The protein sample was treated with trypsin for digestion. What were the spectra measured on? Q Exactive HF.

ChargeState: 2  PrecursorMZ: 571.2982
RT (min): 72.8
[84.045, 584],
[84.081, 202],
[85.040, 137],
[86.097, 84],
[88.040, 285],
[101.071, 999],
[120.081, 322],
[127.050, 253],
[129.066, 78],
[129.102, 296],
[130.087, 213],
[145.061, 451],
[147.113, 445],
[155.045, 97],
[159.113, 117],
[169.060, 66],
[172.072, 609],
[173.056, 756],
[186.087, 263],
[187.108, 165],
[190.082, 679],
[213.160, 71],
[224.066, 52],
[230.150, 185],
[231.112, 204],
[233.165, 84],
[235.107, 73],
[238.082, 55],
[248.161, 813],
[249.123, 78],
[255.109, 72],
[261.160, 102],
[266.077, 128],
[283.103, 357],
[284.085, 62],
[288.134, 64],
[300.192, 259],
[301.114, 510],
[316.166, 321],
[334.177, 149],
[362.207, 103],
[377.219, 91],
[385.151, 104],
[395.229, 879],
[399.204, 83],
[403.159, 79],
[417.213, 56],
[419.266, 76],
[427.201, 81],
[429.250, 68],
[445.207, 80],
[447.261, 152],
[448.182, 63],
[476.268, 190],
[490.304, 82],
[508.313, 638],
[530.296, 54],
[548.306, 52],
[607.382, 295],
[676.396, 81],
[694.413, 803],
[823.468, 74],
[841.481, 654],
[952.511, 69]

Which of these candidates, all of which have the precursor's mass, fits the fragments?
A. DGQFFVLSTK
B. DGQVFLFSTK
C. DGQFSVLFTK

Candidate C: DGQFSVLFTK. Count of matched b and y ions: 7 for A, 5 for B and 10 for C.

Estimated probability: 0.99
Ion assignments: {"Q immonium": 101.07, "y3": 395.23, "y2": 248.16, "y6": 694.41, "b2": 173.06, "y7": 841.48, "y4": 508.31, "Q-NH3 immonium": 84.05, "b3": 301.11, "a2": 145.06, "y1": 147.11, "b3-H2O": 283.10, "F immonium": 120.08, "internal FSV-H2O": 316.17, "y1-H2O": 129.10, "y5": 607.38, "a1": 88.04, "internal GQ": 186.09, "internal SVL": 300.19, "y1-NH3": 130.09, "internal FT-H2O": 231.11, "K-NH3 immonium": 84.08, "y8-H2O++": 476.27, "y2-H2O": 230.15, "internal SV": 187.11, "internal FSVL": 447.26, "internal FSV": 334.18, "internal SV-CO": 159.11, "internal LFT": 362.21, "internal LF": 261.16, "b2-H2O": 155.05, "y3-H2O": 377.22, "L/I immonium": 86.10, "internal LF-CO": 233.17, "y4-H2O": 490.30, "y6-H2O": 676.40, "internal FT": 249.12, "y7-H2O": 823.47, "internal FS": 235.11, "internal VL": 213.16, "y8-NH3": 952.51, "b4": 448.18, "b3-NH3": 284.09}